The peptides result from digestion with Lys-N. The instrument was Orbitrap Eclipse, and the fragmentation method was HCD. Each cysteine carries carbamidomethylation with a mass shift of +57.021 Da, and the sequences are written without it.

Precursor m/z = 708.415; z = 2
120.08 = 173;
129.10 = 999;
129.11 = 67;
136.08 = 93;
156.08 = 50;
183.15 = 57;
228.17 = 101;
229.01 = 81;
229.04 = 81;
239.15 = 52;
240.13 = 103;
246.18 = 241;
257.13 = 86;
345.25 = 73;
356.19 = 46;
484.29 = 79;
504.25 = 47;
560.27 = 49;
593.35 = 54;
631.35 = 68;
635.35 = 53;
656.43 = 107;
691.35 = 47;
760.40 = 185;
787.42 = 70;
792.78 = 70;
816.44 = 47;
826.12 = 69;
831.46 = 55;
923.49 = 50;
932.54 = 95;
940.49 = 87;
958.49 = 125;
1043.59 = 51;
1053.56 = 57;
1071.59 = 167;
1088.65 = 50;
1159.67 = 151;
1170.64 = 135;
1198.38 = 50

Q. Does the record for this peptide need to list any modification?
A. Negative.

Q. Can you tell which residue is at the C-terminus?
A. Valine, written V.

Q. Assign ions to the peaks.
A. 120.08 [immonium F]; 228.17 [y2-18]; 239.15 [b2-18]; 240.13 [b2-17]; 246.18 [y2]; 257.13 [int. QAG]; 345.25 [y3]; 356.19 [int. QAGV]; 484.29 [b5]; 631.35 [b6]; 656.43 [y6]; 760.40 [b7]; 932.54 [y8]; 940.49 [b9-18]; 958.49 [b9]; 1043.59 [a10]; 1053.56 [b10-18]; 1071.59 [b10]; 1088.65 [y10]; 1159.67 [y11]; 1170.64 [b11]

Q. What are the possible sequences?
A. KQAGVFEPTIVKV
Match confidence: 0.99
Alternatives: -